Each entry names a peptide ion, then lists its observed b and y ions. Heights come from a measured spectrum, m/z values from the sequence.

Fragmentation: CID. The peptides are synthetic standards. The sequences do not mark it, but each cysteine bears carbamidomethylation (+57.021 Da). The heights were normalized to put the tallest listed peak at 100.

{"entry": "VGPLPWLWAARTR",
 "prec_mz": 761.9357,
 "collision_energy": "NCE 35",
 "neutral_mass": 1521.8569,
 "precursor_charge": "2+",
 "ms2": {"254.150": [11, "b3"], "276.167": [7, "y2"], "367.234": [6, "b4"], "432.268": [3, "y3"], "437.256": [3, "y7^2+"], "464.287": [3, "b5"], "503.305": [10, "y4"], "530.296": [4, "y8^2+"], "574.342": [12, "y5"], "578.822": [100, "y9^2+"], "624.356": [3, "b11^2+"], "635.364": [3, "y10^2+"], "650.366": [6, "b6"], "674.880": [4, "b12^2+"], "683.891": [53, "y11^2+"], "712.401": [51, "y12^2+"], "873.505": [14, "y7"], "949.529": [4, "b8"], "1020.567": [4, "b9"], "1059.585": [8, "y8"], "1091.604": [3, "b10"], "1156.637": [56, "y9"], "1247.705": [10, "b11"], "1269.721": [3, "y10"], "1348.752": [12, "b12"], "1366.774": [15, "y11"]}}

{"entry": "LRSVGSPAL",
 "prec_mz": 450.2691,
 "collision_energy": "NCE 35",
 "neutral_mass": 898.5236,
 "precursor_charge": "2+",
 "ms2": {"132.102": [8, "y1"], "203.139": [2, "y2"], "228.650": [1, "b4^2+"], "270.192": [5, "b2"], "300.192": [94, "y3"], "300.677": [14, "b6^2+"], "349.203": [30, "b7^2+"], "357.224": [8, "b3"], "384.722": [100, "b8^2+"], "387.224": [16, "y4"], "393.727": [5, "y8^2+"], "444.245": [33, "y5"], "456.293": [7, "b4"], "513.314": [8, "b5"], "543.314": [6, "y6"], "600.346": [100, "b6"], "630.346": [8, "y7"], "768.436": [66, "b8"], "786.447": [2, "y8"]}}

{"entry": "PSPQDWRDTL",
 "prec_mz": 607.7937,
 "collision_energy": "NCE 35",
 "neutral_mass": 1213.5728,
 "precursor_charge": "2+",
 "ms2": {"185.092": [2, "b2"], "491.723": [5, "b8^2+"], "504.278": [2, "y4"], "515.751": [100, "y8^2+"], "525.230": [15, "b5"], "542.246": [6, "b9^2+"], "559.267": [6, "y9^2+"], "690.357": [22, "y5"], "805.384": [6, "y6"], "933.442": [2, "y7"], "982.438": [1, "b8"], "1030.495": [15, "y8"], "1117.527": [1, "y9"]}}

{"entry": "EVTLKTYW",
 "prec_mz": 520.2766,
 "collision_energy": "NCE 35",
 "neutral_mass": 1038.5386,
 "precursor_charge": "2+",
 "ms2": {"205.097": [100, "y1"], "229.118": [9, "b2"], "330.166": [12, "b3"], "368.160": [14, "y2"], "406.221": [32, "y6^2+"], "418.232": [5, "b7^2+"], "443.250": [2, "b4"], "455.755": [5, "y7^2+"], "469.208": [12, "y3"], "597.303": [48, "y4"], "710.387": [11, "y5"], "811.435": [36, "y6"], "835.456": [36, "b7"]}}

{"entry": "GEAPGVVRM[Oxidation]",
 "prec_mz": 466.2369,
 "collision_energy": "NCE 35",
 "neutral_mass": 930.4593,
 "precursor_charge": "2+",
 "ms2": {"166.053": [2, "y1"], "187.071": [12, "b2"], "258.108": [14, "b3"], "322.154": [7, "y2"], "337.686": [100, "y6^2+"], "355.161": [2, "b4"], "373.205": [46, "y7^2+"], "421.223": [13, "y3"], "511.251": [9, "b6"], "520.291": [1, "y4"], "577.313": [4, "y5"], "610.320": [5, "b7"], "674.365": [34, "y6"], "745.403": [4, "y7"], "766.421": [4, "b8"]}}